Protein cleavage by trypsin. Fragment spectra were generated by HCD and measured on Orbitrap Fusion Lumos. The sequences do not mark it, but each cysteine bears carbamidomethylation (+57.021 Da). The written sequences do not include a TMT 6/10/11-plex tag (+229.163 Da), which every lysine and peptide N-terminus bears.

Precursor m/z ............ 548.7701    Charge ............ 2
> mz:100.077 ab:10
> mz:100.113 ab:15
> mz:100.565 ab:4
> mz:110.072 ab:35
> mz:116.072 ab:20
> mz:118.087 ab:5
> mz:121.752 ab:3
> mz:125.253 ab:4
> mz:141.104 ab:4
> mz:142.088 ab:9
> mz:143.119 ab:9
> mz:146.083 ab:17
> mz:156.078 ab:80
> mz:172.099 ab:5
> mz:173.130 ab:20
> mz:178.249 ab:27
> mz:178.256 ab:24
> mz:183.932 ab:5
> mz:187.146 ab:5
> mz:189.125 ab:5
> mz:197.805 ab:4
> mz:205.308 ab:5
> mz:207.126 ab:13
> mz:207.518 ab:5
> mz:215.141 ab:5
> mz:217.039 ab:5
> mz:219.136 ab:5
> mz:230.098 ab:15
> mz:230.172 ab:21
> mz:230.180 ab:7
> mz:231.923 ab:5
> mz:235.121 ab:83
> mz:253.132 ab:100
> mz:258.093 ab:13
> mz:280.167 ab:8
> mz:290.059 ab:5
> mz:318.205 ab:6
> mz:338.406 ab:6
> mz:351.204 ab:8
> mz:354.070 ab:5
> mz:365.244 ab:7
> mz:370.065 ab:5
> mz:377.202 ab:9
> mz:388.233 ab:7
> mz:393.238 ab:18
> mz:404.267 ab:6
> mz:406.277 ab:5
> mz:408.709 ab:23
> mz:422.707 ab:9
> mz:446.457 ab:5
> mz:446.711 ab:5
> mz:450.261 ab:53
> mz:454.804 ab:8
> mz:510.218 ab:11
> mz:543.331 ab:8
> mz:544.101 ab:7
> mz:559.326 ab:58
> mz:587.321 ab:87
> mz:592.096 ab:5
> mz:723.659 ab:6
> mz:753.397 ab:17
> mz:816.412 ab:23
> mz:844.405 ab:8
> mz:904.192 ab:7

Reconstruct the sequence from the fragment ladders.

The precursor at m/z 548.7701, charge 2+, has a neutral mass of 1095.526 Da.

y ladder as read from the C-terminus, with water plus a proton (19.018) as the base:
y1 156.078: +137.060 = H
y2 253.132: +97.054 = P
y4 510.218: +257.086 = a gap (could be C(+57.02) + P, or E + Q, in either order)
Remaining mass between the last y ion and MH+: 586.31 = an unresolved gap

In the b series, reading runs from the N-terminus and begins at a proton (1.007):
b1 393.238: +392.231 = Y with the terminal +229.16
b2 450.261: +57.023 = G
b3 587.321: +137.060 = H
b5 844.405: +257.084 = a gap (could be C(+57.02) + P, or E + Q, in either order)
Step from the final b ion to the whole peptide (MH+ - H2O): 234.12 = a gap (could be A + Y, or F + S, or H + P, in either order)

That gives YGH<gap 257.084>PH; these steps do not settle the rest.

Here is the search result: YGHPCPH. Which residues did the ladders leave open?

257.084: PC[+57.0215], 257.083 by calculation
The whole peptide comes to 1095.512 Da, against 1095.526 measured.

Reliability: 95%
Labelled peaks: 110.072 (immonium H) | 156.078 (y1) | 230.098 (int PC-CO) | 230.172 (tag ion) | 235.121 (y2-H2O) | 253.132 (y2) | 258.093 (int PC) | 365.244 (a1) | 393.238 (b1) | 422.707 (b5++) | 450.261 (b2) | 510.218 (y4) | 559.326 (a3) | 587.321 (b3) | 816.412 (a5) | 844.405 (b5)